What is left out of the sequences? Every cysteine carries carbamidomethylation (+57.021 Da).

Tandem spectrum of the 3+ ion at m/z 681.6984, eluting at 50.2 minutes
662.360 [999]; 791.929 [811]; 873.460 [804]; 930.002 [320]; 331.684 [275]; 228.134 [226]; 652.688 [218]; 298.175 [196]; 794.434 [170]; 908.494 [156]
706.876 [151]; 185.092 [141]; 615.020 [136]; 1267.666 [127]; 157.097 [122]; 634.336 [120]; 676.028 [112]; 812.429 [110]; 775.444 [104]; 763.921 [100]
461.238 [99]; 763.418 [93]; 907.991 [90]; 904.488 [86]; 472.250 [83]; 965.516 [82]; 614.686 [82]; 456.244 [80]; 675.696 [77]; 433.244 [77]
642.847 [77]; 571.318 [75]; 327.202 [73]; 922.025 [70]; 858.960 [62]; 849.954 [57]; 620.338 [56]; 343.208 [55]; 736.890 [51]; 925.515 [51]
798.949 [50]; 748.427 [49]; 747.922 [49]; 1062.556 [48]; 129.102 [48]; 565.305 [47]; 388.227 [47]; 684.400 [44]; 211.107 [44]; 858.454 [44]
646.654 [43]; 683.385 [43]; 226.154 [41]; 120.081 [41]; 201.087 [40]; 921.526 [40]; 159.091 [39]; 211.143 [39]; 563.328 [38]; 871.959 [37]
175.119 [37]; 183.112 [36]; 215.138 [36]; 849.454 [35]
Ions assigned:
175.119  y1 +R
343.208  y3 +AP
472.250  y4 +E
571.318  y5 +V
684.400  y6 +L
642.847  y11^2
706.876  y12^2 +Q
763.418  y13^2 +L
791.929  y14^2 +G
873.460  y15^2 +Y
930.002  y16^2 +L
620.338  y16^3
652.688  y17^3 +P
185.092  b2 +SP
298.175  b3 +L
461.238  b4 +Y
736.890  b13^2
1267.666  y11-NH3
634.336  y11-NH3^2
157.097  a2
433.244  a4
675.696  precursor-H2O^3
676.028  precursor-NH3^3
201.087  int EA
211.143  int PL
763.921  y13^2 isotope
Match: SPLYGLQSRVEELVEAPR - 99%
Mods: none
Theoretical neutral mass: 2042.0797 Da
Share of listed intensity explained: 52%
Bond coverage: 12 of 17
Measured neutral mass: 2042.073 Da
Order taken from the database: S8-E12, A16-P17

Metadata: Sample details: run type: standard. The data were collected using HCD fragmentation. Material: synthetic peptides.